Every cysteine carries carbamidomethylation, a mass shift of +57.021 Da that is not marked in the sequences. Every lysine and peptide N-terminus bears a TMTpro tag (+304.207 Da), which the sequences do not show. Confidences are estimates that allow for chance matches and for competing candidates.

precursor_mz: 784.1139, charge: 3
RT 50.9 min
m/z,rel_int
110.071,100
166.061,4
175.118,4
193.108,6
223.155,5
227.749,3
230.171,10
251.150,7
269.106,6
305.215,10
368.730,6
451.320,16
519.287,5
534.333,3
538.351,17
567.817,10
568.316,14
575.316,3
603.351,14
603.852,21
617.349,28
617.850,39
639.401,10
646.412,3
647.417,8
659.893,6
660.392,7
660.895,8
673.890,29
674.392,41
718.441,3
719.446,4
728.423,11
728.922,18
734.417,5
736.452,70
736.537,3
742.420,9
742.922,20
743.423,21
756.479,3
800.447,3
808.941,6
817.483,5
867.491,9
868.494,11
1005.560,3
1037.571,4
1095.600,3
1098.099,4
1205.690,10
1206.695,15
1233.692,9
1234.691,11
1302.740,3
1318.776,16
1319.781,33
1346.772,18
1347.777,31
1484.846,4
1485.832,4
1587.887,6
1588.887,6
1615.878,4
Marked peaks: 451.32 y1 | 538.35 y2 | 639.40 y3 | 736.45 y4 | 368.73 y4++ | 867.49 y5 | 817.48 b4 | 1037.57 b6 | 519.29 b6++ | 567.82 b7++ | 1233.69 b8 | 617.35 b8++ | 1346.77 b9 | 673.89 b9++ | 742.42 b10++ | 718.44 y4-H2O | 1205.69 a8 | 1318.78 a9 | 223.16 internal LH-CO | 251.15 internal LH | 269.11 internal HM | 110.07 imm H | 305.22 whole tag | 617.85 b8++ isotope | 674.39 b9++ isotope | 1206.70 a8 isotope | 1234.69 b8 isotope
Peptide candidates:
#1 LRNEYGPVLHMPTSK (high)
Chemical formula: C93[13C]14H174N24[15N]4O28S
Calculated monoisotopic mass: 2349.3124 Da
Matched intensity: 61%
Bond coverage: 10 of 14
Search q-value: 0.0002
Protein's organism: Homo sapiens
Precursor neutral mass: 2349.320 Da

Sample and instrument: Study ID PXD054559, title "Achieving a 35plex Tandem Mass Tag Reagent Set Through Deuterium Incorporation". Sampled organism(s): Homo sapiens. Experimental condition: material: cells. The protease used was trypsin. Fragmentation: HCD.